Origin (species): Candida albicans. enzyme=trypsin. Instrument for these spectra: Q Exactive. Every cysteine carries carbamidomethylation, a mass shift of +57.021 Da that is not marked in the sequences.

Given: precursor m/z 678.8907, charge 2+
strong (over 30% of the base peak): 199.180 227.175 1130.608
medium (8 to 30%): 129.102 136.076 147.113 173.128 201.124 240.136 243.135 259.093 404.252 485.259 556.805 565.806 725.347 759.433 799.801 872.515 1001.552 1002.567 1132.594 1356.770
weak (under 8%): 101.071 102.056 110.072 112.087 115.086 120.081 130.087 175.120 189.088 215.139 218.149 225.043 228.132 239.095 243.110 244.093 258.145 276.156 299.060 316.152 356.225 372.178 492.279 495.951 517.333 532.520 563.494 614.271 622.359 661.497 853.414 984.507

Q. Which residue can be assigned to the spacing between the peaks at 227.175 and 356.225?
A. The gap equals 129.050 and corresponds to glutamate (E), which has a residue mass of 129.043.

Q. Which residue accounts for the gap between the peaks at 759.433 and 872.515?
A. A difference of 113.082 is observed; it matches leucine or isoleucine (L/I), residue mass 113.084.

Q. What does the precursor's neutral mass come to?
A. 1355.767 Da, from (m/z − 1.00728) × 2.

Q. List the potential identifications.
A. LIEEINQIKEK
Confidence: near certain

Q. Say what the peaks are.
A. {"y1": 147.113, "y2": 276.156, "y3": 404.252, "y4": 517.333, "y6": 759.433, "y7": 872.515, "y8": 1001.552, "y9": 1130.608, "y9++": 565.806, "y10++": 622.359, "b2": 227.175, "b3": 356.225, "b4": 485.259, "y1-H2O": 129.102, "y1-NH3": 130.087, "y2-H2O": 258.145, "y8-H2O++": 492.279, "y9-H2O++": 556.805, "a2": 199.180, "parent": 1356.770, "IE-CO internal": 215.139, "IN internal": 228.132, "NQ internal": 243.110, "IE internal": 243.135, "EE internal": 259.093, "IEE internal": 372.178, "imm. Q": 101.071, "imm. E": 102.056}

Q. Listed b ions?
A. b2, b3 and b4.

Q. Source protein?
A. Mitochondrial 37S ribosomal protein MRPS17 (CAALFM_C400660WA, Q59SJ6), residues 145 to 155.

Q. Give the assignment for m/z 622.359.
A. The peak at m/z 622.359 is the ion y10++, which here means the last 10 residues (IEEINQIKEK), charge 2+.